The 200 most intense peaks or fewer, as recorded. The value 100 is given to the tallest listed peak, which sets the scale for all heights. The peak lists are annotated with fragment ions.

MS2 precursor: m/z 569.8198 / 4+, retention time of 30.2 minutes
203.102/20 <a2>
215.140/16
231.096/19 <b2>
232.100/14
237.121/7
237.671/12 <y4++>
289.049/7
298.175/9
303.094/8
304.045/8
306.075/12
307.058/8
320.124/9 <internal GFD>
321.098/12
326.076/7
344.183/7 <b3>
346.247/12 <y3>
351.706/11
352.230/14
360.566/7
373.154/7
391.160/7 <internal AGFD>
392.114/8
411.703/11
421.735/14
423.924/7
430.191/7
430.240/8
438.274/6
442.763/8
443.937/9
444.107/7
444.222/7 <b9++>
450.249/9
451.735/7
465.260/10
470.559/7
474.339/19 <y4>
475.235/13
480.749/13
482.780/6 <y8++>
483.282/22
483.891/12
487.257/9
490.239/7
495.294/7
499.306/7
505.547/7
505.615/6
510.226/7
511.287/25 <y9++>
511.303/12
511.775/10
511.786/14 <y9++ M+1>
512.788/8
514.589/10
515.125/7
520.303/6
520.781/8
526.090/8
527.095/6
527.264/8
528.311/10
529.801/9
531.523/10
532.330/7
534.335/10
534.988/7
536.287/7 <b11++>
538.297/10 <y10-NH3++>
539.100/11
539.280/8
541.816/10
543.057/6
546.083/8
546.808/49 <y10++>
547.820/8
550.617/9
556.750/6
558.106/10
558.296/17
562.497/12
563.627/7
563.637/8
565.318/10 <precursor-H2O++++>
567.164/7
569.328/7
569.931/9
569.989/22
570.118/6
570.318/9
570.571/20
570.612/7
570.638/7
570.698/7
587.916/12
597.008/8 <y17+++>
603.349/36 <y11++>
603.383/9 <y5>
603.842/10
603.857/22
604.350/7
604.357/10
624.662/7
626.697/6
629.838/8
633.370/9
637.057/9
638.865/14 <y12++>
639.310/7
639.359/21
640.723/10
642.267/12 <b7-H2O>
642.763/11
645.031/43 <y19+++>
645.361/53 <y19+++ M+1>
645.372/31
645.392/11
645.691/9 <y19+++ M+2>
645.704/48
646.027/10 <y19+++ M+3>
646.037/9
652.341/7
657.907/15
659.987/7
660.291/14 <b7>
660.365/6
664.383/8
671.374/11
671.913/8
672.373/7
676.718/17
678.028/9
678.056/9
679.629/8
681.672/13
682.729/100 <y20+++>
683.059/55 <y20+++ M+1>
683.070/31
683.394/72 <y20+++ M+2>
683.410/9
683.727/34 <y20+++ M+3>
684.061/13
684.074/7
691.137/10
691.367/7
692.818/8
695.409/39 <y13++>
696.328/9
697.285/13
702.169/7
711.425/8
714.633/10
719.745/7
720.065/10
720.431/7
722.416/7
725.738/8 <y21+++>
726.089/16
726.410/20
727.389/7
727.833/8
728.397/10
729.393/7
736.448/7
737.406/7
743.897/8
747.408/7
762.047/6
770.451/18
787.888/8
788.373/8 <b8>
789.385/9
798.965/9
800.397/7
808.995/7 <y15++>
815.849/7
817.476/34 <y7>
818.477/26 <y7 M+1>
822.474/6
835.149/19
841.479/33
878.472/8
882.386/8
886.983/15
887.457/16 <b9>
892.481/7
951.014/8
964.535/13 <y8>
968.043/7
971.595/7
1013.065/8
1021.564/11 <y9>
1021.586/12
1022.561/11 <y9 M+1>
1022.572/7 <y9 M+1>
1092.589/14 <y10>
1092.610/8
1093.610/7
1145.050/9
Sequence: TELGSGDKVLALAGFDVEKAKK
Confidence: almost certain
Alternatives: nothing close
Modifications: none
Calculated monoisotopic mass: 2275.2424 Da
Mass error: +3.4 ppm
Intensity explained: 36%
Cleavages seen: 16 of 21
Source protein: Protein LZIC (Lzic, Q8K3C3)
Location: 169-190
Species: Mus musculus
Precursor neutral mass: 2275.250 Da
Stretches of unproven order: G4-S5, G6-D7, D16-V17, A20-K22

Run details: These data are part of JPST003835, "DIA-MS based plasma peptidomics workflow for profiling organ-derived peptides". The origin of the sample is Mus musculus. Experimental condition: material: muscle; extract: endogenous peptide extract. Measurement was carried out with no protease digestion. The instrument in this experiment was timsTOF HT.